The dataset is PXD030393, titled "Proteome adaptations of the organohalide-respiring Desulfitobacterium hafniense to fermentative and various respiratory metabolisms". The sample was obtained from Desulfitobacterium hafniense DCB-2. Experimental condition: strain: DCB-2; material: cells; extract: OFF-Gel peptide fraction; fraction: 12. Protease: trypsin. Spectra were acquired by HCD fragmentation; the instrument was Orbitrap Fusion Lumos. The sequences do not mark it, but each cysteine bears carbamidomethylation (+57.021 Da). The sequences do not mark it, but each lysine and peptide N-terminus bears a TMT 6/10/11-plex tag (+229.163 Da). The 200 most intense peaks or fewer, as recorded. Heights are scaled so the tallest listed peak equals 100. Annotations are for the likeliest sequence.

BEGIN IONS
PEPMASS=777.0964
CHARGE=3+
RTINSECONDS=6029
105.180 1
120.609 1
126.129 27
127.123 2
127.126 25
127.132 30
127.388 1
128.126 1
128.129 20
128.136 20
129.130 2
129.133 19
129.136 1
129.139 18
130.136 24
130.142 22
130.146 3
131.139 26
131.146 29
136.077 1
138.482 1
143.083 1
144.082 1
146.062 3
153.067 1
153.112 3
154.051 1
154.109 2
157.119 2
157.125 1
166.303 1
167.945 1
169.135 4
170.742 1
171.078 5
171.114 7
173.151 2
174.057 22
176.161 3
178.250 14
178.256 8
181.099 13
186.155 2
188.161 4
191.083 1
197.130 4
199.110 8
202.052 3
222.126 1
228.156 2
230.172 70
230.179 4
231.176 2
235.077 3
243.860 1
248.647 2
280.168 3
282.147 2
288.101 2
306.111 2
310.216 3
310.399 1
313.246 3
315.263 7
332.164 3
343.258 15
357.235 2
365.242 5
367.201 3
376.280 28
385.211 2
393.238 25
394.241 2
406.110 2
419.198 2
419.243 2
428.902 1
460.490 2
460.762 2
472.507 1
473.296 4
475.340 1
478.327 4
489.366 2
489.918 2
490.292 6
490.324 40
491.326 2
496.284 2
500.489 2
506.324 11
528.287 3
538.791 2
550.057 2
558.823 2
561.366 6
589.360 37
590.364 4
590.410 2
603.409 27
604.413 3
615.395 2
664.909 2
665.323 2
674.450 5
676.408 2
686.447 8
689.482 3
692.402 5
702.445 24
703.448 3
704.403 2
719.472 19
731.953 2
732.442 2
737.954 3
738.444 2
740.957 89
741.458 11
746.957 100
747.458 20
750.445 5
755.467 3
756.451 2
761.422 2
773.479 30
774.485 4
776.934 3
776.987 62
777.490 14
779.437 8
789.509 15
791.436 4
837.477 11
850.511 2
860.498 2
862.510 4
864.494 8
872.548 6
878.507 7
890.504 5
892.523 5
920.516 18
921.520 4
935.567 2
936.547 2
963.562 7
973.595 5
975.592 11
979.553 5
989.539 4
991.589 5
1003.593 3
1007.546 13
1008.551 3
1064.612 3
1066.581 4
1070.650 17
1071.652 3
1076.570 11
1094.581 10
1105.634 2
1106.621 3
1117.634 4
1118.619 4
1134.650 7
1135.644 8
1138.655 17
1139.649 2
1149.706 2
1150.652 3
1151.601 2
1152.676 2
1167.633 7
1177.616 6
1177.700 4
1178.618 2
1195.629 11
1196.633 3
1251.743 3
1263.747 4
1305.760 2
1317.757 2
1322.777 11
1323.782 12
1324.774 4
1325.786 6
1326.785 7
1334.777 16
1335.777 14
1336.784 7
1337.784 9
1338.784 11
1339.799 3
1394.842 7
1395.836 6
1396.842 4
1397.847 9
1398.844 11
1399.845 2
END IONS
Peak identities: y1 +K = 376.280, y2 +N = 490.324, y3 +L = 603.409, y4 +M(ox) = 750.445, y5 +S = 837.477, y5++ = 419.243, y6 +V = 936.547, y8 +PT = 1134.650, b1 +Y = 393.238, b2 +P = 490.292, b3 +V = 589.360, b4 +I = 702.445, b5 +W(diox) = 920.516, b6 +S = 1007.546, b7 +S = 1094.581, b8 +T = 1195.629, y2-NH3 = 473.296, y4-CH4SO = 686.447, y5-CH4SO = 773.479, y6-CH4SO = 872.548, y7-CH4SO = 973.595, y8-CH4SO = 1070.650, y8-H2O++ = 558.823, b6-H2O = 989.539, b7-H2O = 1076.570, b8-H2O = 1177.616, a1 = 365.242, a3 = 561.366, a4 = 674.450, a5 = 892.523, a6 = 979.553, a7 = 1066.581, a8 = 1167.633, internal-PVI = 310.216, internal-PTVS = 385.211, internal-IW(diox)S = 419.198, internal-PVIW(diox) = 528.287, imm Y = 136.077, whole tag = 230.172, reporter = 126.129, reporter = 127.123, reporter = 127.126, reporter = 127.132, reporter = 128.126, reporter = 128.129, reporter = 128.136, reporter = 129.130, reporter = 129.133, reporter = 129.136, reporter = 129.139, reporter = 130.136, reporter = 130.142, reporter = 130.146, reporter = 131.139, reporter = 131.146, whole tag isotope = 231.176, b1 isotope = 394.241, y2 isotope = 491.326, b3 isotope = 590.364, y3 isotope = 604.413, b4 isotope = 703.448, y5-CH4SO isotope = 774.485, b5 isotope = 921.520, b6 isotope = 1008.551, y8-CH4SO isotope = 1071.652, y8 isotope = 1135.644, b8-H2O isotope = 1178.618, b8 isotope = 1196.633
Top hit: YPVIW(diox)SSTPTVSM(ox)LNK
How sure: 90%
Error: +10.0 ppm
Matched intensity: 48%
Protein: Ig domain protein (Dhaf_4481, B8FWI4)
Location: 434-449
Measured neutral mass: 2328.267 Da